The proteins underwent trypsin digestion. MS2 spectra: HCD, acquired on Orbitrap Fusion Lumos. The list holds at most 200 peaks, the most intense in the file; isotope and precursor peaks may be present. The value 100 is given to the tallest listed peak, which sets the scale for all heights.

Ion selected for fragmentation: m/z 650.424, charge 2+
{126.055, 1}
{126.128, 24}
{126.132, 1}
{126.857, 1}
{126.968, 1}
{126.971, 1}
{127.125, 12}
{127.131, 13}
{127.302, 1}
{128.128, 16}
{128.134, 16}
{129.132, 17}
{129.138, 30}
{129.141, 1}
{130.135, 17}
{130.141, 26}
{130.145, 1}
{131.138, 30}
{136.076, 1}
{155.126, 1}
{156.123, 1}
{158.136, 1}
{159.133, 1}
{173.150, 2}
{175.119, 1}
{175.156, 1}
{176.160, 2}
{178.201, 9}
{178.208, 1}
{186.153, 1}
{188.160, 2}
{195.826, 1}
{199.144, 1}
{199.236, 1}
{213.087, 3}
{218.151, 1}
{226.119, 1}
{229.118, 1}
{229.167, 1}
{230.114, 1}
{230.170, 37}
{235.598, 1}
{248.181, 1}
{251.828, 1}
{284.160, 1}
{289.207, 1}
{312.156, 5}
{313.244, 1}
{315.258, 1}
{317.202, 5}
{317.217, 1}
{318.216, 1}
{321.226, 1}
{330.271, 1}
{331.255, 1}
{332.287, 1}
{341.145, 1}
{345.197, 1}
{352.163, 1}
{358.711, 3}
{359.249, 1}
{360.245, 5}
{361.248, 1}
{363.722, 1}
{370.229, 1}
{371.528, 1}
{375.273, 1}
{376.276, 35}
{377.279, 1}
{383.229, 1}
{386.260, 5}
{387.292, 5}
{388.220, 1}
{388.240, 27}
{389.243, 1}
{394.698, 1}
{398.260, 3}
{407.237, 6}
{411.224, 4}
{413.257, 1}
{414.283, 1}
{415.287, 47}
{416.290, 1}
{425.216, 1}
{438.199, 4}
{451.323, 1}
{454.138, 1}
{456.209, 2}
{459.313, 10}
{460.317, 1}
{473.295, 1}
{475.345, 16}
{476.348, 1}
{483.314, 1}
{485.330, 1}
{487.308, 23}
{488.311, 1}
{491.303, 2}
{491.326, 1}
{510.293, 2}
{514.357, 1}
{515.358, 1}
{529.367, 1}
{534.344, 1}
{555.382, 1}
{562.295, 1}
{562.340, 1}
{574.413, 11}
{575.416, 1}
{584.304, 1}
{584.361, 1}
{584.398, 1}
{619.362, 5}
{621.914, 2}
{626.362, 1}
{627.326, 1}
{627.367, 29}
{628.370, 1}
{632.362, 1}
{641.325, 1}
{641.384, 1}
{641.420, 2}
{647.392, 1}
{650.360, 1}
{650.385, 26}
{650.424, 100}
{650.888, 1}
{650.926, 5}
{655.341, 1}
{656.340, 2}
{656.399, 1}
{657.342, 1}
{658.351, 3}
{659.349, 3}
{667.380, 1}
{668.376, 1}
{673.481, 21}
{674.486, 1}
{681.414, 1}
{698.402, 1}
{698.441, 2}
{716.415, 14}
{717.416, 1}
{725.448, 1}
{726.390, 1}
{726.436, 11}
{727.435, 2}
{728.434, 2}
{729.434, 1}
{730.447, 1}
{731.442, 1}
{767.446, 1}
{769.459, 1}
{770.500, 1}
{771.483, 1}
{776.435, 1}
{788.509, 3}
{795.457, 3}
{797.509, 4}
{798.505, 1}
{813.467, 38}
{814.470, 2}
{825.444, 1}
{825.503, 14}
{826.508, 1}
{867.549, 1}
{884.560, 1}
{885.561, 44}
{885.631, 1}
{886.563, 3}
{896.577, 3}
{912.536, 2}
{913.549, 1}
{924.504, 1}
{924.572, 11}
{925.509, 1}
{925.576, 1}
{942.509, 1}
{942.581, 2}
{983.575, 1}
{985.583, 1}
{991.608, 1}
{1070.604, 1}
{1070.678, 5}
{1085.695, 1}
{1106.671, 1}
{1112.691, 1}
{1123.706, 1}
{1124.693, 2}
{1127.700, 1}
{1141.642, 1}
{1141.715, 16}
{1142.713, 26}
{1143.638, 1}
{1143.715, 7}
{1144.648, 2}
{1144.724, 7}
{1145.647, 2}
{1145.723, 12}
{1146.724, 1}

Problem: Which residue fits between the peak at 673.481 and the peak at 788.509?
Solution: Subtraction gives 115.028, which matches the residue mass of aspartate (D) (115.027).

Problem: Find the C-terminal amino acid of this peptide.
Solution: Lysine, i.e. K.

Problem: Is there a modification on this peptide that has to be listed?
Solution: Yes. On the peptide: a TMT 6/10/11-plex tag on K2 and a TMT 6/10/11-plex tag on K8.

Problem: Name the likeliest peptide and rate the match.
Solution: GK(tmt)PDVVVK(tmt) (high, 99%)

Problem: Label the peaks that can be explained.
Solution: 126.13: tag reporter; 126.13: tag reporter; 127.13: tag reporter; 127.13: tag reporter; 128.13: tag reporter; 128.13: tag reporter; 129.13: tag reporter; 129.14: tag reporter; 129.14: tag reporter; 130.14: tag reporter; 130.14: tag reporter; 130.15: tag reporter; 131.14: tag reporter; 199.14: internal-VV; 213.09: internal-PD; 230.17: intact tag; 312.16: internal-PDV; 359.25: y1-NH3; 363.72: b5(2+); 376.28: y1; 377.28: y1 13C; 387.29: a2; 398.26: b2-NH3; 411.22: internal-PDVV; 413.26: b6(2+); 415.29: b2; 416.29: b2 13C; 475.35: y2; 476.35: y2 13C; 510.29: internal-PDVVV; 574.41: y3; 575.42: y3 13C; 621.91: y7(2+); 627.37: b4; 628.37: b4 13C; 641.42: prec-H2O(2+); 650.42: prec(2+); 650.93: prec(2+) 13C; 673.48: y4; 674.49: y4 13C; 698.44: a5; 726.44: b5; 727.44: b5 13C; 770.50: y5-H2O; 771.48: y5-NH3; 788.51: y5; 797.51: a6; 798.51: a6 13C; 825.50: b6; 826.51: b6 13C; 867.55: y6-H2O; 885.56: y6; 886.56: y6 13C; 896.58: a7; 924.57: b7; 925.58: b7 13C

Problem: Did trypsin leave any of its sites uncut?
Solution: None.

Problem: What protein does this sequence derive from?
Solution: Acetyl-CoA acetyltransferase, mitochondrial (Acat1, Q8QZT1), residues 241 to 248.

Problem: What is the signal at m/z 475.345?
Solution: m/z 475.345 is identified as y2, representing the last 2 residues (VK), charge 1+.